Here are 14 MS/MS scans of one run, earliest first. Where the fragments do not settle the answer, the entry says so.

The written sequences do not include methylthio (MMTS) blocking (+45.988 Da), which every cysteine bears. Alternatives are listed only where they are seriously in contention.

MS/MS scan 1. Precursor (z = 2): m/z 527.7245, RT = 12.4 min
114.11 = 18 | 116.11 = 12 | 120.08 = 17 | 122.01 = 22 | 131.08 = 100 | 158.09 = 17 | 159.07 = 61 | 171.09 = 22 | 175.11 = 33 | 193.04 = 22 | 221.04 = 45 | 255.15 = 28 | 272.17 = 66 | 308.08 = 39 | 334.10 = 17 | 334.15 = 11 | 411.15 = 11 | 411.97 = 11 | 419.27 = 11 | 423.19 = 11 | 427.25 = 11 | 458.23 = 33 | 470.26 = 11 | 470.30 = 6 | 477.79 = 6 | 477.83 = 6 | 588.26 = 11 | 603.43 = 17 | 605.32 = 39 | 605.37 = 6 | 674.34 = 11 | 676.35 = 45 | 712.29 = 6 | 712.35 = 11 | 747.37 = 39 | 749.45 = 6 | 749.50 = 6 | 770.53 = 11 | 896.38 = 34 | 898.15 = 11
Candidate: SACAAFGEPR (confidence 0.99)
Formula: C43H67N13O14S2 | Monoisotopic mass: 1053.4372 Da | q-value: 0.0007 | Source protein: Thaumatin (COLO4_26902, A0A1R3HTK6)
Explained peaks:
114.11 = 18 "?" | 116.11 = 12 "?" | 120.08 = 17 "Imm-F" | 122.01 = 22 "?" | 131.08 = 100 "a2" | 158.09 = 17 "y1-NH3" | 159.07 = 61 "b2" | 171.09 = 22 "?" | 175.11 = 33 "y1" | 193.04 = 22 "int(AC-CO)" | 221.04 = 45 "int(AC)" | 255.15 = 28 "y2-NH3" | 272.17 = 66 "y2" | 308.08 = 39 "b3" | 334.10 = 17 "?" | 334.15 = 11 "?" | 411.15 = 11 "?" | 411.97 = 11 "?" | 419.27 = 11 "?" | 423.19 = 11 "?" | 427.25 = 11 "?" | 458.23 = 33 "y4" | 470.26 = 11 "?" | 470.30 = 6 "?" | 477.79 = 6 "?" | 477.83 = 6 "?" | 588.26 = 11 "y5-NH3" | 603.43 = 17 "?" | 605.32 = 39 "y5" | 605.37 = 6 "?" | 674.34 = 11 "?" | 676.35 = 45 "y6" | 712.29 = 6 "?" | 712.35 = 11 "?" | 747.37 = 39 "y7" | 749.45 = 6 "?" | 749.50 = 6 "?" | 770.53 = 11 "?" | 896.38 = 34 "y8" | 898.15 = 11 "?"

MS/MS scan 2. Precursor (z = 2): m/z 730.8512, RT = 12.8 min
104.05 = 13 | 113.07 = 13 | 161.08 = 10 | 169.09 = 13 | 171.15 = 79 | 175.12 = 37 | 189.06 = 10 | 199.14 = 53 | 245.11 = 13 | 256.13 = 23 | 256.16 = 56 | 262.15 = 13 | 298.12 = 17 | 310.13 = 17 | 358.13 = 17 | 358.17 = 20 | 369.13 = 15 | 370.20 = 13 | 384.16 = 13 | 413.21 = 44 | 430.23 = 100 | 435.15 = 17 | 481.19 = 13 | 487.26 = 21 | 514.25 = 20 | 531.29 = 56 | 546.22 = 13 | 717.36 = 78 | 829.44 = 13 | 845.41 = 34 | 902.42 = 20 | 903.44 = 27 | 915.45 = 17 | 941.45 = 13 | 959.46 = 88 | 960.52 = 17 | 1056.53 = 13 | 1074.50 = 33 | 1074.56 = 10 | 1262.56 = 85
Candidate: VVGMDGGQWTPASR (confidence 0.99)
Formula: C62H97N19O20S | Monoisotopic mass: 1459.6878 Da | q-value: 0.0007 | Source protein: Multicopper oxidase, type 1 (COLO4_26051, A0A1R3HZ71)
Explained peaks:
104.05 = 13 "Imm-M" | 113.07 = 13 "?" | 161.08 = 10 "?" | 169.09 = 13 "int(PA)" | 171.15 = 79 "a2" | 175.12 = 37 "y1" | 189.06 = 10 "?" | 199.14 = 53 "b2" | 245.11 = 13 "y2-NH3" | 256.13 = 23 "int(PAS)" | 256.16 = 56 "b3" | 262.15 = 13 "y2" | 298.12 = 17 "?" | 310.13 = 17 "?" | 358.13 = 17 "int(DGGQ)" | 358.17 = 20 "?" | 369.13 = 15 "?" | 370.20 = 13 "?" | 384.16 = 13 "?" | 413.21 = 44 "y4-NH3" | 430.23 = 100 "y4" | 435.15 = 17 "?" | 481.19 = 13 "?" | 487.26 = 21 "?" | 514.25 = 20 "y5-NH3" | 531.29 = 56 "y5" | 546.22 = 13 "?" | 717.36 = 78 "y6" | 829.44 = 13 "?" | 845.41 = 34 "y7" | 902.42 = 20 "y8" | 903.44 = 27 "?" | 915.45 = 17 "?" | 941.45 = 13 "y9-H2O" | 959.46 = 88 "y9" | 960.52 = 17 "?" | 1056.53 = 13 "?" | 1074.50 = 33 "y10" | 1074.56 = 10 "?" | 1262.56 = 85 "y12"

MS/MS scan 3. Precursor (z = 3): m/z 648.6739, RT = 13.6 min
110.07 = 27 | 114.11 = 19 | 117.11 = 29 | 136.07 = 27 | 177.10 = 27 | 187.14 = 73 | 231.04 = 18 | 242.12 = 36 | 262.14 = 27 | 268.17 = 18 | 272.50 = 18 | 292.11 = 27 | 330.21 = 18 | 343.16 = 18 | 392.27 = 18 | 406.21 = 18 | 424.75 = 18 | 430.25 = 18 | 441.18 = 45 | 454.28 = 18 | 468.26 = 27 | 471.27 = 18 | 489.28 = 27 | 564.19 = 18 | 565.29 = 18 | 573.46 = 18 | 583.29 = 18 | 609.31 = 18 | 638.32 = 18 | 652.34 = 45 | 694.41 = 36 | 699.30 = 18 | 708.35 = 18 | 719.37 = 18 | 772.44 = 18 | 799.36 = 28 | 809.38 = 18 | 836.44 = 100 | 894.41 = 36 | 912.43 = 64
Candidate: ITSAVHSTDPVAIYQVDK (confidence 0.90)
Formula: C86H138N22O29 | Monoisotopic mass: 1943.0000 Da | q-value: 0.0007 | Source protein: FAS1 domain-containing protein (COLO4_35983, A0A1R3GBI6)
Explained peaks:
110.07 = 27 "?" | 114.11 = 19 "?" | 117.11 = 29 "?" | 136.07 = 27 "?" | 177.10 = 27 "?" | 187.14 = 73 "a2" | 231.04 = 18 "?" | 242.12 = 36 "?" | 262.14 = 27 "y2" | 268.17 = 18 "?" | 272.50 = 18 "?" | 292.11 = 27 "?" | 330.21 = 18 "?" | 343.16 = 18 "int(QVD)" | 392.27 = 18 "?" | 406.21 = 18 "?" | 424.75 = 18 "?" | 430.25 = 18 "?" | 441.18 = 45 "?" | 454.28 = 18 "b5-H2O" | 468.26 = 27 "y8²⁺" | 471.27 = 18 "y4-H2O" | 489.28 = 27 "y4" | 564.19 = 18 "?" | 565.29 = 18 "y10-H2O²⁺" | 573.46 = 18 "?" | 583.29 = 18 "?" | 609.31 = 18 "?" | 638.32 = 18 "?" | 652.34 = 45 "y5" | 694.41 = 36 "?" | 699.30 = 18 "?" | 708.35 = 18 "?" | 719.37 = 18 "b14-H2O²⁺" | 772.44 = 18 "?" | 799.36 = 28 "?" | 809.38 = 18 "?" | 836.44 = 100 "y7" | 894.41 = 36 "b9-H2O" | 912.43 = 64 "b9"

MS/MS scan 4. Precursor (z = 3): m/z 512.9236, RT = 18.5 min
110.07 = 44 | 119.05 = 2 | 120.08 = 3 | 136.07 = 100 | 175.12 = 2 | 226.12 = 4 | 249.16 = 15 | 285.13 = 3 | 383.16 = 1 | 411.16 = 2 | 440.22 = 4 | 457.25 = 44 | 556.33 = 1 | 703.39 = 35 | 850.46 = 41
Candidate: YIDSAHFFVPQGR (confidence 0.90)
Formula: C72H101N19O19 | Monoisotopic mass: 1535.7521 Da | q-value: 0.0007 | Source protein: DUF642 domain-containing protein (COLO4_23985, A0A1R3IDP8)
Explained peaks:
110.07 = 44 "Imm-H" | 119.05 = 2 "?" | 120.08 = 3 "Imm-F" | 136.07 = 100 "Imm-Y" | 175.12 = 2 "y1" | 226.12 = 4 "int(PQ)" | 249.16 = 15 "a2" | 285.13 = 3 "int(HF)" | 383.16 = 1 "?" | 411.16 = 2 "int(DSAH)" | 440.22 = 4 "y4-NH3" | 457.25 = 44 "y4" | 556.33 = 1 "y5" | 703.39 = 35 "y6" | 850.46 = 41 "y7"

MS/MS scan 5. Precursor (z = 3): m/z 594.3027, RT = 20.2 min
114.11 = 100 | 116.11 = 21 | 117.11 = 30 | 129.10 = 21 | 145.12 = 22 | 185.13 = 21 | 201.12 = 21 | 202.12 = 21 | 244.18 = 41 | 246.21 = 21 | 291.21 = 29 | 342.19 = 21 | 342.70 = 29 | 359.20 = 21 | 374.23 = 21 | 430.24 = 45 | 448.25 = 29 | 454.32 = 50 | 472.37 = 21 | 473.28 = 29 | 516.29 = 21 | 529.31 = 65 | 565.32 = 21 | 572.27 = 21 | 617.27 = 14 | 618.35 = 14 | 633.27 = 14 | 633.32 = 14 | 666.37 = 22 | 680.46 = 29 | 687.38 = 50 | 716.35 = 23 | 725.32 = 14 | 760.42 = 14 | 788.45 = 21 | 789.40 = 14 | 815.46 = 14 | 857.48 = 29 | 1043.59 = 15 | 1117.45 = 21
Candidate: GVTTYTQEITSAVAPSR (confidence 0.90)
Formula: C76H125N21O28 | Monoisotopic mass: 1779.9003 Da | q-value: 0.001 | Source protein: Bet v I/Major latex protein domain-containing protein (COLO4_23298, A0A1R3IHE2)
Explained peaks:
114.11 = 100 "?" | 116.11 = 21 "?" | 117.11 = 30 "?" | 129.10 = 21 "?" | 145.12 = 22 "?" | 185.13 = 21 "?" | 201.12 = 21 "?" | 202.12 = 21 "?" | 244.18 = 41 "?" | 246.21 = 21 "?" | 291.21 = 29 "?" | 342.19 = 21 "?" | 342.70 = 29 "?" | 359.20 = 21 "b4" | 374.23 = 21 "?" | 430.24 = 45 "y4" | 448.25 = 29 "?" | 454.32 = 50 "?" | 472.37 = 21 "?" | 473.28 = 29 "?" | 516.29 = 21 "?" | 529.31 = 65 "y5" | 565.32 = 21 "?" | 572.27 = 21 "?" | 617.27 = 14 "?" | 618.35 = 14 "?" | 633.27 = 14 "?" | 633.32 = 14 "?" | 666.37 = 22 "?" | 680.46 = 29 "?" | 687.38 = 50 "y7" | 716.35 = 23 "?" | 725.32 = 14 "?" | 760.42 = 14 "?" | 788.45 = 21 "?" | 789.40 = 14 "?" | 815.46 = 14 "?" | 857.48 = 29 "?" | 1043.59 = 15 "?" | 1117.45 = 21 "?"

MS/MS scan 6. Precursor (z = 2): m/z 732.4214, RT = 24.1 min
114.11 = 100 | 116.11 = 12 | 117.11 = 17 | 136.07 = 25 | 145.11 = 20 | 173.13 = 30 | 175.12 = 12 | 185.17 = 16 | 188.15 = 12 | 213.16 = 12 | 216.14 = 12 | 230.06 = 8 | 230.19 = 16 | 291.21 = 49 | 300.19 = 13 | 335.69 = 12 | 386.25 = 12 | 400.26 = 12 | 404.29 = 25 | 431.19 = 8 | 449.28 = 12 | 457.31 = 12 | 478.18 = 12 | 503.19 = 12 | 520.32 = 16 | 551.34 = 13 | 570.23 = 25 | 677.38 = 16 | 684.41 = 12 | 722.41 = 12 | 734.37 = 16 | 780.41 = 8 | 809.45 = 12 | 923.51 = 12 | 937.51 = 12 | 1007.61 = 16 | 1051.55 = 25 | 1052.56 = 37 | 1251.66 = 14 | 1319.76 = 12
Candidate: IVSIQNSYSLLAR (confidence 0.90)
Formula: C65H110N18O20 | Monoisotopic mass: 1462.8144 Da | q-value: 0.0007 | Source protein: Aldo/keto reductase (COLO4_15882, A0A1R3JL13)
Explained peaks:
114.11 = 100 "?" | 116.11 = 12 "?" | 117.11 = 17 "?" | 136.07 = 25 "?" | 145.11 = 20 "?" | 173.13 = 30 "?" | 175.12 = 12 "y1" | 185.17 = 16 "?" | 188.15 = 12 "?" | 213.16 = 12 "b2" | 216.14 = 12 "?" | 230.06 = 8 "?" | 230.19 = 16 "?" | 291.21 = 49 "?" | 300.19 = 13 "b3" | 335.69 = 12 "?" | 386.25 = 12 "?" | 400.26 = 12 "?" | 404.29 = 25 "?" | 431.19 = 8 "?" | 449.28 = 12 "?" | 457.31 = 12 "?" | 478.18 = 12 "?" | 503.19 = 12 "?" | 520.32 = 16 "?" | 551.34 = 13 "?" | 570.23 = 25 "?" | 677.38 = 16 "?" | 684.41 = 12 "?" | 722.41 = 12 "y6" | 734.37 = 16 "?" | 780.41 = 8 "?" | 809.45 = 12 "y7" | 923.51 = 12 "y8" | 937.51 = 12 "?" | 1007.61 = 16 "?" | 1051.55 = 25 "y9" | 1052.56 = 37 "?" | 1251.66 = 14 "y11" | 1319.76 = 12 "?"

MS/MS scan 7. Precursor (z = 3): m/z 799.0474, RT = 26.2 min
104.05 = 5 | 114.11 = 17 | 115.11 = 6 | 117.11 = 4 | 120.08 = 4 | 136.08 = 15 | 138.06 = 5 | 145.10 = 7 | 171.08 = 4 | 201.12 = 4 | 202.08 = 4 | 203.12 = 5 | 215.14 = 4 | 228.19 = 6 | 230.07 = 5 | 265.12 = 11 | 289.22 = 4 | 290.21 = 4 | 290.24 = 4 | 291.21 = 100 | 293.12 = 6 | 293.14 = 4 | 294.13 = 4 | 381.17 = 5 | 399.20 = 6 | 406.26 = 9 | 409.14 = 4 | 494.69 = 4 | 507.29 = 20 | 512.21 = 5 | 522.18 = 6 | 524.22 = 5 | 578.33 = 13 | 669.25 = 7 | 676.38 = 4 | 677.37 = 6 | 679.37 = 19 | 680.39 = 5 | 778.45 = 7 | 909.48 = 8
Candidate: YEDNFDSTSNLTVM[Oxidation]VTATDKK (confidence 0.60)
Explained peaks:
104.05 = 5 "Imm-M" | 114.11 = 17 "?" | 115.11 = 6 "?" | 117.11 = 4 "?" | 120.08 = 4 "Imm-F" | 136.08 = 15 "Imm-Y" | 138.06 = 5 "?" | 145.10 = 7 "?" | 171.08 = 4 "?" | 201.12 = 4 "?" | 202.08 = 4 "?" | 203.12 = 5 "?" | 215.14 = 4 "?" | 228.19 = 6 "?" | 230.07 = 5 "?" | 265.12 = 11 "a2" | 289.22 = 4 "?" | 290.21 = 4 "?" | 290.24 = 4 "?" | 291.21 = 100 "?" | 293.12 = 6 "b2" | 293.14 = 4 "?" | 294.13 = 4 "?" | 381.17 = 5 "?" | 399.20 = 6 "?" | 406.26 = 9 "?" | 409.14 = 4 "?" | 494.69 = 4 "?" | 507.29 = 20 "?" | 512.21 = 5 "?" | 522.18 = 6 "b4" | 524.22 = 5 "?" | 578.33 = 13 "?" | 669.25 = 7 "b5" | 676.38 = 4 "?" | 677.37 = 6 "?" | 679.37 = 19 "?" | 680.39 = 5 "?" | 778.45 = 7 "?" | 909.48 = 8 "y8"

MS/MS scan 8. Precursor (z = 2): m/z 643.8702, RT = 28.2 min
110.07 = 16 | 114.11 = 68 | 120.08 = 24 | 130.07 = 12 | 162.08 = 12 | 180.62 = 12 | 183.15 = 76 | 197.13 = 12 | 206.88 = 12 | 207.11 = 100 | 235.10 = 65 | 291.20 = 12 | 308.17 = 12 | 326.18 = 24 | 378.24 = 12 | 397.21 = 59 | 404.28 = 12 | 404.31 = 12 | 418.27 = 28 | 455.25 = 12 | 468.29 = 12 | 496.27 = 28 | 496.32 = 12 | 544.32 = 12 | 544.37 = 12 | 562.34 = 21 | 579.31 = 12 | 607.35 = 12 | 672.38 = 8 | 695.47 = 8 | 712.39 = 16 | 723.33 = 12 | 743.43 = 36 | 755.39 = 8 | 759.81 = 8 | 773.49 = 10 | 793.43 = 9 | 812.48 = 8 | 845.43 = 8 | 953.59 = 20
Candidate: SFVPLPLDAVTK (confidence 0.90)
Formula: C61H99N13O17 | Monoisotopic mass: 1285.7282 Da | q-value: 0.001 | Source protein: Dihydroorotate dehydrogenase (COLO4_23178, A0A1R3II10)
Explained peaks:
110.07 = 16 "?" | 114.11 = 68 "?" | 120.08 = 24 "Imm-F" | 130.07 = 12 "?" | 162.08 = 12 "?" | 180.62 = 12 "?" | 183.15 = 76 "?" | 197.13 = 12 "?" | 206.88 = 12 "?" | 207.11 = 100 "a2" | 235.10 = 65 "b2" | 291.20 = 12 "?" | 308.17 = 12 "?" | 326.18 = 24 "int(PLD)" | 378.24 = 12 "?" | 397.21 = 59 "int(PLDA)" | 404.28 = 12 "?" | 404.31 = 12 "?" | 418.27 = 28 "y4" | 455.25 = 12 "?" | 468.29 = 12 "y9-H2O²⁺" | 496.27 = 28 "int(PLDAV)" | 496.32 = 12 "?" | 544.32 = 12 "b5" | 544.37 = 12 "?" | 562.34 = 21 "?" | 579.31 = 12 "?" | 607.35 = 12 "int(PLPLDA)" | 672.38 = 8 "?" | 695.47 = 8 "?" | 712.39 = 16 "?" | 723.33 = 12 "?" | 743.43 = 36 "y7" | 755.39 = 8 "?" | 759.81 = 8 "?" | 773.49 = 10 "?" | 793.43 = 9 "?" | 812.48 = 8 "?" | 845.43 = 8 "?" | 953.59 = 20 "y9"

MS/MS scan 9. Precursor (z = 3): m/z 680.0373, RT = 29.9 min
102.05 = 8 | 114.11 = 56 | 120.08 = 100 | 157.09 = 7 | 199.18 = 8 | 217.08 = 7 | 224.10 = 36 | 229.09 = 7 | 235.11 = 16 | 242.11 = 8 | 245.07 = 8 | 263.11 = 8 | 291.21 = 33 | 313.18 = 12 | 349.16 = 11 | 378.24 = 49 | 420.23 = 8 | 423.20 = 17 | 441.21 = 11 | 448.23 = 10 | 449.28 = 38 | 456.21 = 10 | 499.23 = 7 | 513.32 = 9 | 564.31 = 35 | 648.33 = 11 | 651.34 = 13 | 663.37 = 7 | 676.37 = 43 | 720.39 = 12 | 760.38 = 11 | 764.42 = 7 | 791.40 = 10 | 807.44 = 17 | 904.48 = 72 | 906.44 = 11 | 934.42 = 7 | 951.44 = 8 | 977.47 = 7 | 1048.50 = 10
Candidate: LIPGSAAGPLLAADDYPQIR (confidence 0.90)
Formula: C92H148N24O28 | Monoisotopic mass: 2037.0895 Da | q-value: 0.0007
Explained peaks:
102.05 = 8 "?" | 114.11 = 56 "?" | 120.08 = 100 "?" | 157.09 = 7 "?" | 199.18 = 8 "a2" | 217.08 = 7 "?" | 224.10 = 36 "?" | 229.09 = 7 "?" | 235.11 = 16 "?" | 242.11 = 8 "?" | 245.07 = 8 "?" | 263.11 = 8 "?" | 291.21 = 33 "?" | 313.18 = 12 "?" | 349.16 = 11 "?" | 378.24 = 49 "?" | 420.23 = 8 "?" | 423.20 = 17 "?" | 441.21 = 11 "?" | 448.23 = 10 "?" | 449.28 = 38 "?" | 456.21 = 10 "?" | 499.23 = 7 "?" | 513.32 = 9 "y4" | 564.31 = 35 "?" | 648.33 = 11 "?" | 651.34 = 13 "?" | 663.37 = 7 "?" | 676.37 = 43 "y5" | 720.39 = 12 "?" | 760.38 = 11 "?" | 764.42 = 7 "b9" | 791.40 = 10 "y6" | 807.44 = 17 "?" | 904.48 = 72 "?" | 906.44 = 11 "y7" | 934.42 = 7 "?" | 951.44 = 8 "?" | 977.47 = 7 "y8" | 1048.50 = 10 "y9"

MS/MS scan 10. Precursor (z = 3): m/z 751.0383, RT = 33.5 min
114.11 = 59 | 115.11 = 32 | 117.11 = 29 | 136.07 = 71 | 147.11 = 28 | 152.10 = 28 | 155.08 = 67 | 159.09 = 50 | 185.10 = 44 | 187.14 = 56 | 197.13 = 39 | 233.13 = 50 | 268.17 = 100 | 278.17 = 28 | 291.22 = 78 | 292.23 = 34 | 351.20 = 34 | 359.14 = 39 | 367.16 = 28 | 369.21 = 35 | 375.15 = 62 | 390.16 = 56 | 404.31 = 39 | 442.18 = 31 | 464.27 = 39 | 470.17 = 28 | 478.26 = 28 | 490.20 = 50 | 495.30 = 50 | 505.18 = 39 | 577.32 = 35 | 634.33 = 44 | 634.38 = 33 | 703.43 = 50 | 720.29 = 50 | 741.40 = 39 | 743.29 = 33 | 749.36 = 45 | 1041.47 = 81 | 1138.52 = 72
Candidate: LTETPGLINSSPYEDGWMIK (confidence 0.90)
Formula: C101H155N23O33S | Monoisotopic mass: 2250.0878 Da | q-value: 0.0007 | Source protein: Glycine cleavage system H protein (COLO4_17077, A0A1R3JEA1)
Explained peaks:
114.11 = 59 "?" | 115.11 = 32 "?" | 117.11 = 29 "?" | 136.07 = 71 "Imm-Y" | 147.11 = 28 "y1" | 152.10 = 28 "?" | 155.08 = 67 "?" | 159.09 = 50 "?" | 185.10 = 44 "?" | 187.14 = 56 "a2" | 197.13 = 39 "b2-H2O" | 233.13 = 50 "?" | 268.17 = 100 "int(PGL)" | 278.17 = 28 "?" | 291.22 = 78 "?" | 292.23 = 34 "?" | 351.20 = 34 "?" | 359.14 = 39 "int(DGW)" | 367.16 = 28 "?" | 369.21 = 35 "int(TPGL)" | 375.15 = 62 "?" | 390.16 = 56 "int(PYE)" | 404.31 = 39 "?" | 442.18 = 31 "?" | 464.27 = 39 "?" | 470.17 = 28 "?" | 478.26 = 28 "?" | 490.20 = 50 "?" | 495.30 = 50 "int(PGLIN)" | 505.18 = 39 "int(PYED)" | 577.32 = 35 "y4" | 634.33 = 44 "y5" | 634.38 = 33 "?" | 703.43 = 50 "?" | 720.29 = 50 "?" | 741.40 = 39 "?" | 743.29 = 33 "?" | 749.36 = 45 "y6" | 1041.47 = 81 "y8" | 1138.52 = 72 "y9"

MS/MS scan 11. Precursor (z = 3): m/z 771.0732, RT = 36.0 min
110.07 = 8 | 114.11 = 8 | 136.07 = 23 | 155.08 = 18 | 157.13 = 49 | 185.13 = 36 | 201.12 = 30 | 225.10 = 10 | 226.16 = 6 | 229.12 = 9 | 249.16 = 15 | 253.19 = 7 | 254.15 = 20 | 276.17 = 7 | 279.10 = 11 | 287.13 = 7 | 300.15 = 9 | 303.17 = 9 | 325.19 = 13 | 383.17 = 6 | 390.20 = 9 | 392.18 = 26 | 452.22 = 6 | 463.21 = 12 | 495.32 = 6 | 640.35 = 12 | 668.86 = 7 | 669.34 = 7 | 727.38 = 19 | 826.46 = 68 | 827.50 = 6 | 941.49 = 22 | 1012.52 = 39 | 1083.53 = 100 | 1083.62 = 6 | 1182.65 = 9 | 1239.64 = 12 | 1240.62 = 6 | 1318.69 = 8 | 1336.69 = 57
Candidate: LALYDIANTPGVAADVSHINTR (confidence 0.99)
Formula: C101H163N29O33 | Monoisotopic mass: 2310.1968 Da | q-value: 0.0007 | Source protein: malate dehydrogenase (COLO4_17607, A0A1R3JCA1)
Explained peaks:
110.07 = 8 "?" | 114.11 = 8 "?" | 136.07 = 23 "Imm-Y" | 155.08 = 18 "int(PG)" | 157.13 = 49 "a2" | 185.13 = 36 "b2" | 201.12 = 30 "int(DI-CO)" | 225.10 = 10 "int(SH)" | 226.16 = 6 "?" | 229.12 = 9 "int(DI)" | 249.16 = 15 "?" | 253.19 = 7 "?" | 254.15 = 20 "int(PGV)" | 276.17 = 7 "y2" | 279.10 = 11 "int(YD)" | 287.13 = 7 "int(ANT)" | 300.15 = 9 "int(DIA)" | 303.17 = 9 "?" | 325.19 = 13 "int(PGVA)" | 383.17 = 6 "?" | 390.20 = 9 "y3" | 392.18 = 26 "int(LYD)" | 452.22 = 6 "int(SHIN)" | 463.21 = 12 "?" | 495.32 = 6 "?" | 640.35 = 12 "y5" | 668.86 = 7 "y13²⁺" | 669.34 = 7 "?" | 727.38 = 19 "y6" | 826.46 = 68 "y7" | 827.50 = 6 "?" | 941.49 = 22 "y8" | 1012.52 = 39 "y9" | 1083.53 = 100 "y10" | 1083.62 = 6 "?" | 1182.65 = 9 "y11" | 1239.64 = 12 "y12" | 1240.62 = 6 "?" | 1318.69 = 8 "y13-H2O" | 1336.69 = 57 "y13"

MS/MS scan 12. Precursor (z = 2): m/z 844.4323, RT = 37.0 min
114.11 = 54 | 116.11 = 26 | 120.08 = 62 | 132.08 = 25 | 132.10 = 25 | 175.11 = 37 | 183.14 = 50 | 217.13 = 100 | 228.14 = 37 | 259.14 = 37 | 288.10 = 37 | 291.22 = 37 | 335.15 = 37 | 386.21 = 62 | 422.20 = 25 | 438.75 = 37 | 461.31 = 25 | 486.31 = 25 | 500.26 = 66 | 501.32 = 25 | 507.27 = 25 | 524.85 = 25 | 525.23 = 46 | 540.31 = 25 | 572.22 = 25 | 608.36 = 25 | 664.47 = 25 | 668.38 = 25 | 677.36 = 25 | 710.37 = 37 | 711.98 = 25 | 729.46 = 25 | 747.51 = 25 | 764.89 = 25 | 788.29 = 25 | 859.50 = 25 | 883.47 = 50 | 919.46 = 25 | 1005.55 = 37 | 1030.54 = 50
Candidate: LANPFDFGGGLVNPNR (confidence 0.90)
Formula: C76H114N22O22 | Monoisotopic mass: 1686.8478 Da | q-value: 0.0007 | Source protein: Peptidase S8/S53 domain-containing protein (COLO4_10836, A0A1R3K6R4)
Explained peaks:
114.11 = 54 "?" | 116.11 = 26 "?" | 120.08 = 62 "?" | 132.08 = 25 "?" | 132.10 = 25 "?" | 175.11 = 37 "?" | 183.14 = 50 "?" | 217.13 = 100 "?" | 228.14 = 37 "?" | 259.14 = 37 "?" | 288.10 = 37 "?" | 291.22 = 37 "?" | 335.15 = 37 "?" | 386.21 = 62 "y3" | 422.20 = 25 "?" | 438.75 = 37 "?" | 461.31 = 25 "?" | 486.31 = 25 "?" | 500.26 = 66 "y4" | 501.32 = 25 "?" | 507.27 = 25 "y10-NH3²⁺" | 524.85 = 25 "?" | 525.23 = 46 "?" | 540.31 = 25 "?" | 572.22 = 25 "?" | 608.36 = 25 "?" | 664.47 = 25 "?" | 668.38 = 25 "?" | 677.36 = 25 "?" | 710.37 = 37 "?" | 711.98 = 25 "?" | 729.46 = 25 "?" | 747.51 = 25 "?" | 764.89 = 25 "?" | 788.29 = 25 "?" | 859.50 = 25 "?" | 883.47 = 50 "y9" | 919.46 = 25 "?" | 1005.55 = 37 "?" | 1030.54 = 50 "y10"

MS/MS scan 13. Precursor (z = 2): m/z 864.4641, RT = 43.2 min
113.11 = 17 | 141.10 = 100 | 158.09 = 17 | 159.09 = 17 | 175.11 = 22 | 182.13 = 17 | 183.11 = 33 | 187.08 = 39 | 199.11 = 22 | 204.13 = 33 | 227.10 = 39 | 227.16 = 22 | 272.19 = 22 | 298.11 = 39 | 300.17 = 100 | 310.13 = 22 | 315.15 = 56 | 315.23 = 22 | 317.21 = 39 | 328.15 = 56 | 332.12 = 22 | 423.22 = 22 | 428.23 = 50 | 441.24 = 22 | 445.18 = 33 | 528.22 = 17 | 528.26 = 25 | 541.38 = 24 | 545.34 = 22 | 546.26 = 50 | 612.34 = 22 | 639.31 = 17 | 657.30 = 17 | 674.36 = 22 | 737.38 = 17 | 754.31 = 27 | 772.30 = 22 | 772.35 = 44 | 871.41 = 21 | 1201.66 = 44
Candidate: LWQVPETLSEDILGK (confidence 0.90)
Formula: C79H126N18O25 | Monoisotopic mass: 1726.9142 Da | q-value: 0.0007 | Source protein: NAD(P)H dehydrogenase (quinone) (COLO4_09525, A0A1R3KBT2)
Explained peaks:
113.11 = 17 "?" | 141.10 = 100 "?" | 158.09 = 17 "?" | 159.09 = 17 "Imm-W" | 175.11 = 22 "?" | 182.13 = 17 "?" | 183.11 = 33 "?" | 187.08 = 39 "?" | 199.11 = 22 "?" | 204.13 = 33 "y2" | 227.10 = 39 "?" | 227.16 = 22 "?" | 272.19 = 22 "?" | 298.11 = 39 "?" | 300.17 = 100 "b2" | 310.13 = 22 "int(PET-H2O)" | 315.15 = 56 "?" | 315.23 = 22 "?" | 317.21 = 39 "y3" | 328.15 = 56 "int(PET)" | 332.12 = 22 "?" | 423.22 = 22 "?" | 428.23 = 50 "b3" | 441.24 = 22 "int(PETL)" | 445.18 = 33 "?" | 528.22 = 17 "?" | 528.26 = 25 "int(PETLS)" | 541.38 = 24 "?" | 545.34 = 22 "y5" | 546.26 = 50 "?" | 612.34 = 22 "?" | 639.31 = 17 "?" | 657.30 = 17 "int(PETLSE)" | 674.36 = 22 "y6" | 737.38 = 17 "?" | 754.31 = 27 "?" | 772.30 = 22 "?" | 772.35 = 44 "?" | 871.41 = 21 "?" | 1201.66 = 44 "y11"

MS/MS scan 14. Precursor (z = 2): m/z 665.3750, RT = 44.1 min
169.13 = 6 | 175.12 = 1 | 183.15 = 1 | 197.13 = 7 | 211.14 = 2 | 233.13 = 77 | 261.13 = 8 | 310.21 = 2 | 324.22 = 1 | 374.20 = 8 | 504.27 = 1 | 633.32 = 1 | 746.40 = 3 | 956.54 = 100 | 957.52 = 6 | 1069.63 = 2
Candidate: M[Oxidation]ILPIIEELSR (confidence 0.99)
Formula: C59H104N14O18S | Monoisotopic mass: 1328.7374 Da | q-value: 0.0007 | Source protein: Thioredoxin (COLO4_09407, A0A1R3KC15)
Explained peaks:
169.13 = 6 "?" | 175.12 = 1 "y1" | 183.15 = 1 "int(LP-CO)" | 197.13 = 7 "b2-CH4SO" | 211.14 = 2 "int(LP)" | 233.13 = 77 "a2" | 261.13 = 8 "b2" | 310.21 = 2 "b3-CH4SO" | 324.22 = 1 "int(ILP)" | 374.20 = 8 "?" | 504.27 = 1 "y4" | 633.32 = 1 "y5" | 746.40 = 3 "y6" | 956.54 = 100 "y8" | 957.52 = 6 "?" | 1069.63 = 2 "y9"

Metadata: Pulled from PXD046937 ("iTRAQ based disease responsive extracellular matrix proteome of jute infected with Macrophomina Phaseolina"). This sample is of Corchorus olitorius origin. ECM proteins extracted with CaCl2 buffer from seedlings, acetone washed, trypsin digested, iTRAQ 4-plex labelled, pooled, SCX fractionated into 8 fractions, nanoLC-MS/MS on TripleTOF 6600 in IDA mode. Sample details: run type: fraction series; material: seedling extracellular matrix; extract: CaCl2-extracted cell wall proteins; itraq mix: uninfected control (114), Macrophomina phaseolina infected 24 h (115), 48 h (116), 96 h (117); fraction: SCX fraction 8. The peptides come from proteins digested with trypsin. Note that the instrument was TripleTOF 6600.